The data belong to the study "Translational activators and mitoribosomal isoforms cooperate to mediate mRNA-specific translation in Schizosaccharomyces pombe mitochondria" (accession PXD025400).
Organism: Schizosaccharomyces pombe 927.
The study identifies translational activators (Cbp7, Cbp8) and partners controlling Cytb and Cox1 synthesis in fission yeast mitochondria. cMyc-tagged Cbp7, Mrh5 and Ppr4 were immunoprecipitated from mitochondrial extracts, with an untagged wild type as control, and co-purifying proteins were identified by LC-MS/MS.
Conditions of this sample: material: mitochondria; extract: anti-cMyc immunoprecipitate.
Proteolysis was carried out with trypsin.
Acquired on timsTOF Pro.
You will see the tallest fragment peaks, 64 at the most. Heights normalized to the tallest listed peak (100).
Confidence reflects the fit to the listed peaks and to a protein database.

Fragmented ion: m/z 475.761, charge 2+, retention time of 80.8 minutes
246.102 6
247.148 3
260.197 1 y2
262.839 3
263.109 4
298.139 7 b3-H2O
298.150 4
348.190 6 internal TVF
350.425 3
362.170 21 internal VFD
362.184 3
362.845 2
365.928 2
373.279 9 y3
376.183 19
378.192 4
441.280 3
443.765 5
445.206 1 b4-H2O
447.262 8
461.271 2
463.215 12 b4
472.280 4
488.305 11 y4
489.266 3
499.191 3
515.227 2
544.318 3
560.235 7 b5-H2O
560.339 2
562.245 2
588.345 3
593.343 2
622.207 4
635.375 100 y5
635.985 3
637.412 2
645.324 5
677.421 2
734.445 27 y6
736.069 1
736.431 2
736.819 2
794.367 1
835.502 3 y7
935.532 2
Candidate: DTVFDIIK
Confidence: 0.99
Modified residues: none
Elemental formula: C44H71N9O14
Calculated mass: 949.5120 Da
Share of listed intensity explained: 64%
Backbone bonds with an ion: 6 of 7
Protein match: Uncharacterized protein C3D6.13c (SPBC3D6.13c, P87178)
Position in protein: 638-645
Measured neutral mass: 949.507 Da